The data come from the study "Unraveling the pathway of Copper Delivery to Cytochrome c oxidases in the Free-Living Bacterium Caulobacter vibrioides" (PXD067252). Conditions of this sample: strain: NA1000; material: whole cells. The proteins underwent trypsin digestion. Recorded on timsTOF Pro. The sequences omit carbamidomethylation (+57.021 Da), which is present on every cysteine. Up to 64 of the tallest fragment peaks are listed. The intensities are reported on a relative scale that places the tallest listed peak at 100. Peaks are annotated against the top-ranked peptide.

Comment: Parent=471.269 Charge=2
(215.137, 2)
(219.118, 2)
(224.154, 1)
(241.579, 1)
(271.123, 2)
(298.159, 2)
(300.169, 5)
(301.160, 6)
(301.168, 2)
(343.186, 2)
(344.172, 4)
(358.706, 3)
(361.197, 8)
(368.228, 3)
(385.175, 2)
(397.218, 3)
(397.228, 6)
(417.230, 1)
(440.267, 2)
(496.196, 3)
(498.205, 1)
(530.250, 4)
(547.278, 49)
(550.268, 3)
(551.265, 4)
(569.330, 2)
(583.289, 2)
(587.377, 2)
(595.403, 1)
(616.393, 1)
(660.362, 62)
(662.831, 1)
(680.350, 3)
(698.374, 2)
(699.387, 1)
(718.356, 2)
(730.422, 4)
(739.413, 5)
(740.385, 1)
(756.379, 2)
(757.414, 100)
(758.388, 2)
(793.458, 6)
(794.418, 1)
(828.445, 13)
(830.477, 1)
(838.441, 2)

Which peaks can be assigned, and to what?
- y5, 757.414
- y4, 660.362
- y3, 547.278
- y6, 828.445
- y2, 361.197
- internal LW, 300.169
- y3-NH3, 530.250
- y2-NH3, 344.172
- y2-H2O, 343.186
- y5-NH3, 740.385

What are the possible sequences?
LAPLWWR (almost certain, 99%)

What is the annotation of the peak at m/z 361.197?
Ion: y2. m/z: 361.197. Corresponds to the last 2 residues (WR), charge 1+.

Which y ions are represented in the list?
y2, y3, y4, y5 and y6.

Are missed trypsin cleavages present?
No site was missed.

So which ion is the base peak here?
m/z 757.414 is y5: the last 5 residues (PLWWR), charge 1+.